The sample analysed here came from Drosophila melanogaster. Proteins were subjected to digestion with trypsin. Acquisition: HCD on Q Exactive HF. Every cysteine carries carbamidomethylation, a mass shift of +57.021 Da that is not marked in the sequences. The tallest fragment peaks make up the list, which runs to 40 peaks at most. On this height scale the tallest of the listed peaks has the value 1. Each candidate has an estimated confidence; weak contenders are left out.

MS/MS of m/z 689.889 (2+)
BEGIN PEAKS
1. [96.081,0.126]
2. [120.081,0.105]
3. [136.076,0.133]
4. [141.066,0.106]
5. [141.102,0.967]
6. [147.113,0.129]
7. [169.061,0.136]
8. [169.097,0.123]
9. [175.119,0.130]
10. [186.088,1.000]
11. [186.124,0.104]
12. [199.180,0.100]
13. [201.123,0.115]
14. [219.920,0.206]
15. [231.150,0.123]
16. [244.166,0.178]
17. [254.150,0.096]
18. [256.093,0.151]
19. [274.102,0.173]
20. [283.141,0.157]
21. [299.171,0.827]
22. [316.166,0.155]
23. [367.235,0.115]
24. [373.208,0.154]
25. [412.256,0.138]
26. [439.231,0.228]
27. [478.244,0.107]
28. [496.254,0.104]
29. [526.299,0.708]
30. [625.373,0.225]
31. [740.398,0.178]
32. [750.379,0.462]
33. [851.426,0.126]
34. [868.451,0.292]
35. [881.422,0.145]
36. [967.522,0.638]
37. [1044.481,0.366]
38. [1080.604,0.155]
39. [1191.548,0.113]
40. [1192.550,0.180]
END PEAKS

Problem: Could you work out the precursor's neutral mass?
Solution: Neutral mass: 1377.763 Da; formula: (m/z − 1.00728) × 2.

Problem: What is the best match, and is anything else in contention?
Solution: ANLIVQDVPNAPK
Match probability: 0.99

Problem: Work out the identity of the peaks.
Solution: 147.113 = y1 +K | 244.166 = y2 +P | 526.299 = y5 +PNA | 625.373 = y6 +V | 740.398 = y7 +D | 868.451 = y8 +Q | 967.522 = y9 +V | 1080.604 = y10 +I | 186.088 = b2 +AN | 299.171 = b3 +L | 412.256 = b4 +I | 851.426 = y8-NH3 | 169.061 = b2-NH3 | 141.102 = int. AP-CO | 169.097 = int. AP | 283.141 = int. PNA

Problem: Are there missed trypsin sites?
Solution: No site was missed.

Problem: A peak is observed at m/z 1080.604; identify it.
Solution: The peak at m/z 1080.604 is the ion y10, which here means the last 10 residues (IVQDVPNAPK), charge 1+.